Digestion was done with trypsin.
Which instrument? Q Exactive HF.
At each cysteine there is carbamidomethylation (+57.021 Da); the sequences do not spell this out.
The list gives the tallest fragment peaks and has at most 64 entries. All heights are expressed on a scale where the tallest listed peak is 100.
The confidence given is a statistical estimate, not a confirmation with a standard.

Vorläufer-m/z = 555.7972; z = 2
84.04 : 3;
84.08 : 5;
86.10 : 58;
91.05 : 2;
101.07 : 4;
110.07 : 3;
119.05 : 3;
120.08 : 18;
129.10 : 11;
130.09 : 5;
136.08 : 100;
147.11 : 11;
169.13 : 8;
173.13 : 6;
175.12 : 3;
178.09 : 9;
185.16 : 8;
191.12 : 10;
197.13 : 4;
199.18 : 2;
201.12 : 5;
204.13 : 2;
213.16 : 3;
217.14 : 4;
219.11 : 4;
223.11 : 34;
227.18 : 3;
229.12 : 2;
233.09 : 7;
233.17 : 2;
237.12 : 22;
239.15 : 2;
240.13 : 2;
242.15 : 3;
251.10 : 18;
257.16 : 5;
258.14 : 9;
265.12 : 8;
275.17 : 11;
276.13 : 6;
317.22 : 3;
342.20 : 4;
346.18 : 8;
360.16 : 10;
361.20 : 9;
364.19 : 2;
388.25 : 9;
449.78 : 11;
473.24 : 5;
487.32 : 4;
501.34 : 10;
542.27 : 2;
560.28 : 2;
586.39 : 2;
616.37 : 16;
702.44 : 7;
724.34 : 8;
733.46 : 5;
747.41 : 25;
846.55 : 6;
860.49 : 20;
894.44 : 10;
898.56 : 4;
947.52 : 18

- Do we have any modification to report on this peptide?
  Negative.

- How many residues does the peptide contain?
  9 residues in total.

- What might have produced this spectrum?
  YSLMDLLQK [0.99]

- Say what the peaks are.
  84.04 Imm-Q-NH3
84.08 Imm-K-NH3
86.10 Imm-L/I
101.07 Imm-Q
129.10 y1-H2O
130.09 y1-NH3
136.08 Imm-Y
147.11 y1
173.13 int. SL-CO
199.18 int. LL-CO
201.12 int. SL
223.11 a2
227.18 int. LL
229.12 int. DL
233.09 b2-H2O
242.15 int. LQ
251.10 b2
257.16 y2-H2O
258.14 y2-NH3
275.17 y2
342.20 int. DLL
346.18 b3-H2O
360.16 int. LMD
364.19 b3
388.25 y3
473.24 int. LMDL
501.34 y4
616.37 y5
747.41 y6
860.49 y7
947.52 y8